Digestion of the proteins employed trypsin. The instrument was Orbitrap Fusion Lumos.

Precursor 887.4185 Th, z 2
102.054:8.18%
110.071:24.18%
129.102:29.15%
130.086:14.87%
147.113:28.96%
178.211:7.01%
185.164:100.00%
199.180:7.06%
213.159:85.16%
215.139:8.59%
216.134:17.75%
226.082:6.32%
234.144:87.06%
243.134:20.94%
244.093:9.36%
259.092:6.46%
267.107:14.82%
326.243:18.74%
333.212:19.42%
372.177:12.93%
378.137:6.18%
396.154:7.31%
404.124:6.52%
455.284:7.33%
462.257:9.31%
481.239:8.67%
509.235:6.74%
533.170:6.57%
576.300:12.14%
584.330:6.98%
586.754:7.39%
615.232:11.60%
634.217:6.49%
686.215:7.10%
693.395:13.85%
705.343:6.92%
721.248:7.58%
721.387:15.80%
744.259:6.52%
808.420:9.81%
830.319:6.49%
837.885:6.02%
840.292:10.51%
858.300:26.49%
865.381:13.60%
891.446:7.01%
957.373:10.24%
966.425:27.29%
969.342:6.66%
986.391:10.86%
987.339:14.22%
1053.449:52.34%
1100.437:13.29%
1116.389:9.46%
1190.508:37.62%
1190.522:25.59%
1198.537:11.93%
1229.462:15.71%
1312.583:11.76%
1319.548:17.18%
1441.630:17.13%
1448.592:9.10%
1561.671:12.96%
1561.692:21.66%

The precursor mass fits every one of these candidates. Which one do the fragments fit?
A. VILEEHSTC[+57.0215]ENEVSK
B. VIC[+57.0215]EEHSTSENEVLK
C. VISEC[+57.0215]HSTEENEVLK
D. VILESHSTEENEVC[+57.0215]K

Pick A, VILEEHSTC[+57.0215]ENEVSK.

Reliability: 99%
Assignments: 102.05 immonium E | 110.07 immonium H | 129.10 y1-H2O | 130.09 y1-NH3 | 147.11 y1 | 185.16 a2 | 213.16 b2 | 215.14 LE-CO internal | 216.13 y2-H2O | 226.08 EN-H2O internal | 234.14 y2 | 243.13 LE internal | 244.09 EN internal | 259.09 EE internal | 267.11 EH internal | 326.24 b3 | 333.21 y3 | 372.18 LEE internal | 378.14 EEH-H2O internal | 396.15 EEH internal | 404.12 C[+57.0215]EN internal | 455.28 b4 | 462.26 y4 | 509.24 LEEH internal | 576.30 y5 | 584.33 b5 | 586.75 y10-H2O++ | 693.40 a6 | 705.34 y6 | 721.39 b6 | 808.42 b7 | 837.89 y14++ | 865.38 y7 | 891.45 b8-H2O | 966.43 y8 | 1053.45 y9 | 1190.51 y10 | 1198.54 b10 | 1312.58 b11 | 1319.55 y11 | 1441.63 b12 | 1448.59 y12 | 1561.67 y13